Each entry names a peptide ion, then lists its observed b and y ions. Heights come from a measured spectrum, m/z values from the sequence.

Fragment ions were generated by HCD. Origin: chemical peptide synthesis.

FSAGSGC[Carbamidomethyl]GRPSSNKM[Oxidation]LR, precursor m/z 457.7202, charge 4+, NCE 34
175.119 ... 159 y1+
235.108 ... 202 b2+
288.203 ... 52 y2+
339.192 ... 20 y5++
435.238 ... 99 y3+
441.220 ... 65 y11+++
460.227 ... 130 y12+++
474.750 ... 49 y8++
489.238 ... 250 y13+++
508.245 ... 201 y14+++
531.924 ... 45 y15+++
552.801 ... 34 y9++
563.333 ... 30 y4+
581.311 ... 321 y10++
661.327 ... 289 y11++
677.376 ... 32 y5+
689.838 ... 790 y12++
733.354 ... 442 y13++
761.864 ... 999 y14++
764.408 ... 18 y6+
797.383 ... 56 y15++
851.440 ... 17 y7+
948.493 ... 83 y8+

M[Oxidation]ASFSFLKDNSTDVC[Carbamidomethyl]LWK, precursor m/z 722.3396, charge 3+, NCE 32
147.113 ... 583 y1+
219.080 ... 999 b2+
306.112 ... 197 b3+
333.192 ... 555 y2+
446.276 ... 176 y3+
606.307 ... 373 y4+
683.327 ... 318 y11++
705.375 ... 400 y5+
730.822 ... 62 b13++
739.869 ... 182 y12++
813.403 ... 246 y13++
820.402 ... 333 y6+
856.919 ... 339 y14++
921.450 ... 335 y7+
928.460 ... 73 b8+
930.453 ... 239 y15++
973.969 ... 358 y16++
1008.482 ... 313 y8+
1009.488 ... 241 y17++
1122.525 ... 227 y9+
1237.552 ... 485 y10+
1365.647 ... 300 y11+

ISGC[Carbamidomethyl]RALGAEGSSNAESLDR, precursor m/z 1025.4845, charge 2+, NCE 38
175.119 ... 999 y1+
201.123 ... 81 b2+
290.146 ... 75 y2+
403.230 ... 57 y3+
418.175 ... 27 b4+
490.262 ... 390 y4+
574.277 ... 206 b5+
619.305 ... 70 y5+
645.314 ... 87 b6+
680.817 ... 17 b14++
690.342 ... 65 y6+
716.336 ... 70 b15++
758.398 ... 89 b7+
804.385 ... 51 y7+
815.419 ... 50 b8+
816.900 ... 58 y16++
886.456 ... 87 b9+
891.417 ... 86 y8+
896.916 ... 23 y17++
925.427 ... 25 y18++
968.943 ... 23 y19++
978.449 ... 68 y9+
1015.499 ... 311 b10+
1035.470 ... 401 y10+
1072.520 ... 65 b11+
1159.552 ... 23 b12+
1164.513 ... 125 y11+
1235.550 ... 82 y12+
1246.584 ... 53 b13+
1292.571 ... 374 y13+
1360.627 ... 45 b14+
1405.655 ... 137 y14+
1476.693 ... 142 y15+
1560.707 ... 58 b16+
1875.850 ... 50 b19+

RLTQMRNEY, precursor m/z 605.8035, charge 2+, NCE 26
182.081 ... 162 y1+
270.192 ... 53 b2+
371.240 ... 45 b3+
393.724 ... 187 b6++
450.745 ... 170 b7++
499.299 ... 64 b4+
515.267 ... 999 b8++
630.339 ... 111 b5+
712.308 ... 42 y5+
941.415 ... 145 y7+
1054.499 ... 181 y8+

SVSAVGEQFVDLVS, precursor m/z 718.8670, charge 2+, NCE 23
187.108 ... 276 b2+
205.118 ... 592 y2+
274.140 ... 72 b3+
345.177 ... 131 b4+
433.229 ... 94 y4+
444.245 ... 356 b5+
501.267 ... 130 b6+
758.368 ... 106 b8+
807.425 ... 76 y7+
905.436 ... 141 b9+
1004.505 ... 106 b10+
1119.532 ... 999 b11+
1232.616 ... 769 b12+

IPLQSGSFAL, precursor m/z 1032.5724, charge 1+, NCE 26
211.144 ... 97 b2+
324.228 ... 51 b3+
452.287 ... 471 b4+
539.319 ... 297 b5+
581.293 ... 77 y6+
596.340 ... 164 b6+
683.372 ... 347 b7+
709.352 ... 316 y7+
822.436 ... 88 y8+
830.441 ... 630 b8+
901.478 ... 999 b9+
919.488 ... 571 y9+

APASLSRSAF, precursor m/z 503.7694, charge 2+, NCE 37
166.086 ... 643 y1+
169.097 ... 401 b2+
237.123 ... 56 y2+
240.134 ... 96 b3+
327.166 ... 34 b4+
385.711 ... 29 b8++
421.230 ... 23 b9++
468.251 ... 116 y9++
480.257 ... 31 y4+
567.289 ... 234 y5+
680.373 ... 222 y6+
767.405 ... 808 y7+
770.416 ... 27 b8+
838.442 ... 999 y8+
841.453 ... 26 b9+
935.495 ... 94 y9+

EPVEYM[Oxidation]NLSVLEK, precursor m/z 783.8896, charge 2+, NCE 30
147.113 ... 549 y1+
227.103 ... 121 b2+
276.155 ... 515 y2+
326.171 ... 144 b3+
389.239 ... 903 y3+
455.214 ... 113 b4+
475.255 ... 29 y8++
488.308 ... 340 y4+
556.786 ... 216 y9++
575.340 ... 982 y5+
618.277 ... 46 b5+
688.424 ... 310 y6+
719.368 ... 322 y12++
802.467 ... 886 y7+
949.502 ... 999 y8+
992.439 ... 42 b8+
1112.566 ... 926 y9+
1241.608 ... 548 y10+
1340.677 ... 187 y11+

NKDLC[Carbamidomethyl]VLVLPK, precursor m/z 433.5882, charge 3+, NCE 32
147.113 ... 140 y1+
228.663 ... 4 y4++
243.145 ... 53 b2+
244.166 ... 999 y2+
285.205 ... 8 y5++
316.147 ... 37 b5++
357.250 ... 242 y3+
358.172 ... 94 b3+
414.754 ... 5 y7++
456.318 ... 229 y4+
471.256 ... 145 b4+
569.402 ... 230 y5+
631.287 ... 207 b5+
668.471 ... 65 y6+
730.355 ... 125 b6+
828.501 ... 9 y7+
843.439 ... 20 b7+